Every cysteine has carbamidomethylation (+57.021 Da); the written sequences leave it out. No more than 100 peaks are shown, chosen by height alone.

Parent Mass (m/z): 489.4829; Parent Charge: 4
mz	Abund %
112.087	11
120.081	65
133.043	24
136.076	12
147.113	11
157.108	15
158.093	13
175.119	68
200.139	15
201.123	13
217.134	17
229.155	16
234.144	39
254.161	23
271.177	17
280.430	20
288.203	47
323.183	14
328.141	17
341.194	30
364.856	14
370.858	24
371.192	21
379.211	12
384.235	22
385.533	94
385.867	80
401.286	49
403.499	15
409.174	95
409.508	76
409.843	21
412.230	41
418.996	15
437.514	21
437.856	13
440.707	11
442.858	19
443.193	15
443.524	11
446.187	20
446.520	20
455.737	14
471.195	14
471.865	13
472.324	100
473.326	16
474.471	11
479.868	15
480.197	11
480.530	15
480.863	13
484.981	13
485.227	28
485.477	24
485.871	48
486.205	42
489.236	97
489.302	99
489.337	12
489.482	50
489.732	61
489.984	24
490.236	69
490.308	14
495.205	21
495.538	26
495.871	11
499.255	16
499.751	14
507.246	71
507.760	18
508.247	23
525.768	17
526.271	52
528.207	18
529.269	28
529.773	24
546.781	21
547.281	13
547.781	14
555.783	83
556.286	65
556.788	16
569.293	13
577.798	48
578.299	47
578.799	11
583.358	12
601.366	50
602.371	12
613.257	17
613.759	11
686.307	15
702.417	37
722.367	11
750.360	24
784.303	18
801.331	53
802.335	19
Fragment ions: nothing assigned
Ranked matches: unknown
Neutral mass: 1953.902 Da

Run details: Sample source (organism): Bos taurus. Sample conditions: material: rod outer segment membranes. Digestion protease: trypsin. Instrument = Orbitrap Exploris 480; fragmentation = HCD.